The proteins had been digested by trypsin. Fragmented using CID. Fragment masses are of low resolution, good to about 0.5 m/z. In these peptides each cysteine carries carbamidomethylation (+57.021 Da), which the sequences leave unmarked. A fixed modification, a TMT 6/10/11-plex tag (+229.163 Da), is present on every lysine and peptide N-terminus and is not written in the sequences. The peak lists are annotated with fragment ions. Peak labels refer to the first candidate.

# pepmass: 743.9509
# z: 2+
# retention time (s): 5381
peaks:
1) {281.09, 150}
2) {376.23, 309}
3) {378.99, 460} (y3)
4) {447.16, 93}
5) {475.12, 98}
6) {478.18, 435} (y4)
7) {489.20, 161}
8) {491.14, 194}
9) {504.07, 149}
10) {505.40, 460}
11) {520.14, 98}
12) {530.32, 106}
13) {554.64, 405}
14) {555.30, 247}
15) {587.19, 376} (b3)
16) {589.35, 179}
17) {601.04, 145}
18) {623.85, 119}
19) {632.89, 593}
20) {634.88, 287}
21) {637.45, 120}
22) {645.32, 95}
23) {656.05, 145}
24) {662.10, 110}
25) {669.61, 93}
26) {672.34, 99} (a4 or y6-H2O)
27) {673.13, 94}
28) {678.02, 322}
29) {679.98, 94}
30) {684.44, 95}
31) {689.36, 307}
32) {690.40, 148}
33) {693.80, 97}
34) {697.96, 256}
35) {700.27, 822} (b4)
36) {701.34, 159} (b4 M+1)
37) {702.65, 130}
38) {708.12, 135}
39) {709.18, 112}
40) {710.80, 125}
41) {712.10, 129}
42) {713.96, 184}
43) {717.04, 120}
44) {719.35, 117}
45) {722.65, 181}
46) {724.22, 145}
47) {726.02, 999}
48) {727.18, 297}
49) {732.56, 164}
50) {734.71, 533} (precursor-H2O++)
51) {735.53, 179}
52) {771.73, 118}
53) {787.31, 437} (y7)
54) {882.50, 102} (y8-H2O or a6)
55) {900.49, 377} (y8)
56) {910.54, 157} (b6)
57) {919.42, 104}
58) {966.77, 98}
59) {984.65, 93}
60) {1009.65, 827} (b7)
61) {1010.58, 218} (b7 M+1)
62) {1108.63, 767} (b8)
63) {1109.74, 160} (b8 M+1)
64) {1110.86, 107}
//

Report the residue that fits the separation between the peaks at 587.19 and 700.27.
The distance between the peaks is 113.08, which fits the residue mass of leucine or isoleucine (L/I), 113.08.

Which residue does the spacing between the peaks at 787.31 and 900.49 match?
The separation is 113.18, consistent with leucine or isoleucine (L/I) at residue mass 113.08.

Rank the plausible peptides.
MIILPLVVCSL
Certainty: very strong, 99%